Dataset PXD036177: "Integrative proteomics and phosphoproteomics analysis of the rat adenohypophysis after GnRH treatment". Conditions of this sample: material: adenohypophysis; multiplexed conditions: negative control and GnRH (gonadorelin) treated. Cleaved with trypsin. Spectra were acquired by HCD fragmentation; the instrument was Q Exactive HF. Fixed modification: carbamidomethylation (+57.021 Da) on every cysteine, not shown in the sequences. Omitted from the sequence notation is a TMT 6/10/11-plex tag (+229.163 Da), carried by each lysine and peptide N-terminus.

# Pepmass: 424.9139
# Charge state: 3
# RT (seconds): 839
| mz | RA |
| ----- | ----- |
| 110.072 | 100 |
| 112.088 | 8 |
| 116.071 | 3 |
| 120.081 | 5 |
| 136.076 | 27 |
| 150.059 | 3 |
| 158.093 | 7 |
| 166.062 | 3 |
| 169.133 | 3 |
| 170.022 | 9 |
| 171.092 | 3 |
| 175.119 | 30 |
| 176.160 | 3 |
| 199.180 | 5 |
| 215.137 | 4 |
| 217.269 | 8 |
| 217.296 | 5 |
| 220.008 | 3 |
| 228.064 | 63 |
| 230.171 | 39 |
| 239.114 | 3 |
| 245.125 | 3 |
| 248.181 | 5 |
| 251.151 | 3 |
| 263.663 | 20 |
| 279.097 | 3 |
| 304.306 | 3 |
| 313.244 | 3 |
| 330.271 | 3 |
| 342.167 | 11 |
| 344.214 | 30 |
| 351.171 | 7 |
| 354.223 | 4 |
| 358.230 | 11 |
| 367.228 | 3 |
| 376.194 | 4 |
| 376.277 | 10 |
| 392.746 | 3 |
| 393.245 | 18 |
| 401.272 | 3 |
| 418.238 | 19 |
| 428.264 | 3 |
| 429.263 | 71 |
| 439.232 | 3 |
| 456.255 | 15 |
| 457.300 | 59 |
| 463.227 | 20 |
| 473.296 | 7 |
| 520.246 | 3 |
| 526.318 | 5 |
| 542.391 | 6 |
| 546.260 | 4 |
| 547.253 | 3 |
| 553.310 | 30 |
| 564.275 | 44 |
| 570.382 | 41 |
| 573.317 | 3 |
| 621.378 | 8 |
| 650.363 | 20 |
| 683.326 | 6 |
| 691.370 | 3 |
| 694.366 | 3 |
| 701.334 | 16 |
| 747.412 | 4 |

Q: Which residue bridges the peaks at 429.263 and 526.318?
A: They sit 97.055 apart, and that matches proline (P) (residue mass 97.053).

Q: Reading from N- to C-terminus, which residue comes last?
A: R, arginine.

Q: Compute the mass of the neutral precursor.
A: From (m/z − 1.00728) × 3 we get 1271.720 Da.

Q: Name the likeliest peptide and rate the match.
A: QAPPPPPPSR (0.99)

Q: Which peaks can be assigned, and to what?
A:
b2 429.263
tag ion 230.171
y1 175.119
y5 553.310
y6 650.363
y4 456.255
b1 358.230
immonium R-NH3 112.088
y1-NH3 158.093
b3 526.318
y7 747.412
y2-NH3 245.125
a2 401.272
y4-NH3 439.232

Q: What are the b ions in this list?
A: b1, b2 and b3.

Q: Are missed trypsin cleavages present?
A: It has none.

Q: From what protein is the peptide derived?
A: WAS/WASL-interacting protein family member 1 (Wipf1, Q6IN36), residues 292 to 301 (shared; other genes: 2).